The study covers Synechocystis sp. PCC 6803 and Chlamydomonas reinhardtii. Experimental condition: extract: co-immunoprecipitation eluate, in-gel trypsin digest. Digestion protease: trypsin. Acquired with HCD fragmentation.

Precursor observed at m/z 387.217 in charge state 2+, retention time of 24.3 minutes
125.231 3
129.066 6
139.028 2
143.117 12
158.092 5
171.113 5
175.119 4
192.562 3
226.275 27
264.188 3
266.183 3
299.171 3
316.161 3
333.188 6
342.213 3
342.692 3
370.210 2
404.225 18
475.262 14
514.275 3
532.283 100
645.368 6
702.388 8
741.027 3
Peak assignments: y1 = 175.119 | y3 = 333.188 | y4 = 404.225 | y5 = 475.262 | y6 = 532.283 | y7 = 645.368 | y8 = 702.388 | b2 = 129.066 | b4 = 299.171 | b5 = 370.210 | y1-NH3 = 158.092 | y3-NH3 = 316.161 | y6-H2O = 514.275 | y8-H2O²⁺ = 342.692 | a5 = 342.213 | internal GL-CO = 143.117 | internal GL = 171.113
Proposed peptide: AGLGAASAR
Conf.: very strong
Mods: none; Calculated monoisotopic mass: 772.4192 Da; Cleavages seen: 7 of 8; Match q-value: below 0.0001; From protein: non-specific serine/threonine protein kinase (CHLRE_01g045600v5, A0A2K3E7Q2); Position in protein: 355-363; Organism: Chlamydomonas reinhardtii; Observed mass: 772.419 Da; Residues whose order the peaks leave open: S7-A8